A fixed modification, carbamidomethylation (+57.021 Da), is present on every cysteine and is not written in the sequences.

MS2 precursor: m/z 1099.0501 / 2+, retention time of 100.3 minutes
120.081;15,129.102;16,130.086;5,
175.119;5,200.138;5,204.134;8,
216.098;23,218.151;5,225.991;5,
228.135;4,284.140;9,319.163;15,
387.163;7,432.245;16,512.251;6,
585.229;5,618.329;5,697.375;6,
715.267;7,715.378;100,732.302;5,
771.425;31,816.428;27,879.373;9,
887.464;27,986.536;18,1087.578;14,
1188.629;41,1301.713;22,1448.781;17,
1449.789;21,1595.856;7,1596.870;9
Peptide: NTNGSQFFITTVATPWLDGK, almost certain, 99%
Mods: none
Elemental formula: C100H149N25O31
Error: +0.2 ppm
Share of listed intensity explained: 88%
From protein: Peptidyl-prolyl cis-trans isomerase (LOC101251734, A0A3Q7IQ99)
Protein's organism: Solanum lycopersicum
Measured neutral mass: 2196.086 Da
Order not shown by the fragments: N1-T2, N3-G4, S5-Q6, G19-K20
Annotated peaks:
m/z 120.08: immonium F
m/z 129.10: y1-H2O
m/z 130.09: y1-NH3
m/z 204.13: y2
m/z 216.10: b2
m/z 284.14: internal-PW
m/z 319.16: y3
m/z 387.16: b4
m/z 432.25: y4
m/z 512.25: internal-PWLD
m/z 585.23: b6-NH3
m/z 618.33: y5
m/z 697.38: y6-H2O
m/z 715.38: y6
m/z 732.30: b7-NH3
m/z 816.43: y7
m/z 879.37: b8-NH3
m/z 887.46: y8
m/z 986.54: y9
m/z 1087.58: y10
m/z 1188.63: y11
m/z 1301.71: y12
m/z 1448.78: y13
m/z 1449.79: y13 isotope
m/z 1595.86: y14
m/z 1596.87: y14 isotope

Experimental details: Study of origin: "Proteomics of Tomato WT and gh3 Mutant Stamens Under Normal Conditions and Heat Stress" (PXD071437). Sampled organism(s): Solanum lycopersicum. Stamens ground, lysed in SDT buffer, FASP tryptic digestion, nano-UPLC coupled to Q Exactive Plus orbitrap mass spectrometer. Experimental condition: strain: Micro-Tom; material: stamens from 10 mm floral buds. Peptides were generated by digestion with trypsin.